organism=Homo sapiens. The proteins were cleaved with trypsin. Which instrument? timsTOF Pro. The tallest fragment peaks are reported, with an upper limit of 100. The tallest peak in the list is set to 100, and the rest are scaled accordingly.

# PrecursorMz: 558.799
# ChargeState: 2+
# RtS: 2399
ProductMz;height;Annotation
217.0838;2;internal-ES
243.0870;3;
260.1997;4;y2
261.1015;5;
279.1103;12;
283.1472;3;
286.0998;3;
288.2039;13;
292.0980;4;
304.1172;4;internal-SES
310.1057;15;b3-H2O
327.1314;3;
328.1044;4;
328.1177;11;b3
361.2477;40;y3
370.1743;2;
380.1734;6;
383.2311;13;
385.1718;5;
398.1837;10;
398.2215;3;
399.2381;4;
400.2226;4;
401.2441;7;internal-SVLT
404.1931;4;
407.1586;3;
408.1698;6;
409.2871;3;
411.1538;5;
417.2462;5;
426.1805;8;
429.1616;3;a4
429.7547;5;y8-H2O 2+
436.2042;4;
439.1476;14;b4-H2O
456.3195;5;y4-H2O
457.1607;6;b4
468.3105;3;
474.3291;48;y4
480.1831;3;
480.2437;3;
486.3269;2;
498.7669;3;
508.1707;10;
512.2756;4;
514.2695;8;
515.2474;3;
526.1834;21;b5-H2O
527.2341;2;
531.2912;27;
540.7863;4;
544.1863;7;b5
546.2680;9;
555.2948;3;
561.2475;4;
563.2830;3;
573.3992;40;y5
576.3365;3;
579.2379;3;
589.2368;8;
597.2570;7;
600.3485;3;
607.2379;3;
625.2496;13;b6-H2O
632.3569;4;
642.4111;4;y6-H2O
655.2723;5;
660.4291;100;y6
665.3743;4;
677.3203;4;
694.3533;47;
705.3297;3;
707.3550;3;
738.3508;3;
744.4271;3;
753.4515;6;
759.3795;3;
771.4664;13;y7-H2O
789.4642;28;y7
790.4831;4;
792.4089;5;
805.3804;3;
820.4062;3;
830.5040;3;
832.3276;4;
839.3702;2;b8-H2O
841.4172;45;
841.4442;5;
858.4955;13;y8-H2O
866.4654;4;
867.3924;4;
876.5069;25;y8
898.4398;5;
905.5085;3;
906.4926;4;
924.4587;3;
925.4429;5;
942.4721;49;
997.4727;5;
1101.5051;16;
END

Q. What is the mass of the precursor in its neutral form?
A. The m/z less the proton mass (1.00728), all multiplied by 2, is 1115.583 Da.

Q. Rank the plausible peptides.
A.
1) [-17.0265]-QESESVLTLK, probability 99%

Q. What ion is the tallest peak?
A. The identity of the m/z 660.4291 peak is y6: the last 6 residues (SVLTLK), charge 1+.